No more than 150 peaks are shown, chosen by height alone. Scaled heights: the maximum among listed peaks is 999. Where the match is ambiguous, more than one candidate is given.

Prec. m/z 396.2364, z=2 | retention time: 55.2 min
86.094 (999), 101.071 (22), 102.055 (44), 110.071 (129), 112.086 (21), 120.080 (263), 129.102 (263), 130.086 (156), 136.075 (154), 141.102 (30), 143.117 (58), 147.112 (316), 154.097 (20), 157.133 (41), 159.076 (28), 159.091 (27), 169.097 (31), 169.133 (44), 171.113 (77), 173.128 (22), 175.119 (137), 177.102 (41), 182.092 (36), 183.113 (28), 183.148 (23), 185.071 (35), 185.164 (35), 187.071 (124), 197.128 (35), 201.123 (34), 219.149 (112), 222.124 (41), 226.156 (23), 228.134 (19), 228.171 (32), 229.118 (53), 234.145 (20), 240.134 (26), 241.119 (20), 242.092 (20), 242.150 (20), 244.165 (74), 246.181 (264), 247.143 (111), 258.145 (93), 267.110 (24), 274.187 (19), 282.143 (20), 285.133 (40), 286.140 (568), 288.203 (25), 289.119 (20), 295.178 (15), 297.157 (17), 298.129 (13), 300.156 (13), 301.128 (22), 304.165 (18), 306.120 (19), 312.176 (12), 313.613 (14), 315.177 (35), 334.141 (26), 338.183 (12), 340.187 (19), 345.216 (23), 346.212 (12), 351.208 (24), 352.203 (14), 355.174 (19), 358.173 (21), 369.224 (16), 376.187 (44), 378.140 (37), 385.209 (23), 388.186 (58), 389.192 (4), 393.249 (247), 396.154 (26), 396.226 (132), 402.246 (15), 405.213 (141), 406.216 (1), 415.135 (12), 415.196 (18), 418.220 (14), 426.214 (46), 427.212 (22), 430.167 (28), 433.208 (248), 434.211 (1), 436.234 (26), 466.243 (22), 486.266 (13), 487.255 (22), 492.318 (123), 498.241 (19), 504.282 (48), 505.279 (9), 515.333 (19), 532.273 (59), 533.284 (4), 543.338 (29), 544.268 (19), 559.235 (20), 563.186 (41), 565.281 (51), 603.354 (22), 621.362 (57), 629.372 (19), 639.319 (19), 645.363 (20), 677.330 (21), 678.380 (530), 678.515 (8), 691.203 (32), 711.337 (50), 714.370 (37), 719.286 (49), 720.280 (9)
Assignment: IGEVFVK
Confidence: 0.99
Not ruled out: none found
Monoisotopic mass: 790.4589 Da; Share of listed intensity explained: 50%; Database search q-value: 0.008; Precursor neutral mass: 790.458 Da; Residues whose order the peaks leave open: none
Fragment matches: 286.140 is internal-GEV; 678.380 is y6; 147.112 is y1; 246.181 is y2; 120.080 is imm F; 129.102 is y1-H2O; 433.208 is internal-GEVF; 393.249 is y3; 130.086 is y1-NH3; 187.071 is internal-GE; 492.318 is y4; 219.149 is internal-VF-CO; 247.143 is internal-VF; 171.113 is b2; 143.117 is a2; 621.362 is y5; 229.118 is internal-EV; 376.187 is internal-EVF; 102.055 is imm E; 201.123 is internal-EV-CO; 228.171 is y2-H2O; 159.076 is internal-GE-CO; 603.354 is y5-H2O; 358.173 is internal-EVF-H2O; 645.363 is b6; 282.143 is b3-H2O; 300.156 is b3; 346.212 is internal-VFV; 434.211 is internal-GEVF isotope

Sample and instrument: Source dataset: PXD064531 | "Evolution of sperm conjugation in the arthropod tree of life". Experimental condition: organism: Cuerna striata; material: spermatostyles (pooled from several males); extract: SDS-PAGE gel slice, in-gel tryptic digest; fraction: gel slice 4. The protein sample was treated with trypsin for digestion. Source instrument: Orbitrap Fusion Lumos.